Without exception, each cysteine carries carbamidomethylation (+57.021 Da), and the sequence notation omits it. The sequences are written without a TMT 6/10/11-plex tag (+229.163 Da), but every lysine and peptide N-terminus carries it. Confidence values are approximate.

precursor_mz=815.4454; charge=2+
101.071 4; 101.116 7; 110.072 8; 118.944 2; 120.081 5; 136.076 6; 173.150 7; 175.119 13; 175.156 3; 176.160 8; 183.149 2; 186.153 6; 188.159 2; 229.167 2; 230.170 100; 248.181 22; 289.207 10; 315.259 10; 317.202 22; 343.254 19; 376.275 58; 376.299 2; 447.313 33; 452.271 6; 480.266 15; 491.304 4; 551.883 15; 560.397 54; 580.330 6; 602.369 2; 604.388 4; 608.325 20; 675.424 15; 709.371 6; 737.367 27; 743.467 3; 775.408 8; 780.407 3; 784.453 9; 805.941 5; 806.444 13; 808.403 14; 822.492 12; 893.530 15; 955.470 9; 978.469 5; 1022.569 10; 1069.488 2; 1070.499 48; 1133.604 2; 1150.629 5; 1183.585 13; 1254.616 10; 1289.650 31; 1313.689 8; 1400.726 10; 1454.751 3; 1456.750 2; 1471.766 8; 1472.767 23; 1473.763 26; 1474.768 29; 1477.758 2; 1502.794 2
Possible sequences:
- SYQEAFDIAK (confident, 99%)
Elemental formula: C69[13C]8H118N14[15N]2O22 | Theoretical neutral mass: 1628.8816 Da | Precursor error: -3.3 ppm | Explained intensity: 64% | Observed mass: 1628.876 Da
What each peak is:
- y1, 376.275
- y2, 447.313
- y3, 560.397
- y4, 675.424
- y5, 822.492
- y6, 893.530
- y7, 1022.569
- y8, 1150.629
- y9, 1313.689
- b1, 317.202
- b2, 480.266
- b3, 608.325
- b4, 737.367
- b5, 808.403
- b6, 955.470
- b7, 1070.499
- b8, 1183.585
- b9, 1254.616
- y8-NH3, 1133.604
- a1, 289.207
- a2, 452.271
- a3, 580.330
- a4, 709.371
- a5, 780.407
- precursor-H2O(2+), 806.444
- immonium Q, 101.071
- immonium F, 120.081
- immonium Y, 136.076
- whole tag, 230.170

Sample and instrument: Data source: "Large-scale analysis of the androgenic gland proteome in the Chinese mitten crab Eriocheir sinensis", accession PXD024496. Sampled organism(s): Eriocheir sinensis. The sample: material: androgenic gland. Digest: trypsin. How were the spectra acquired? On Q Exactive HF, using HCD.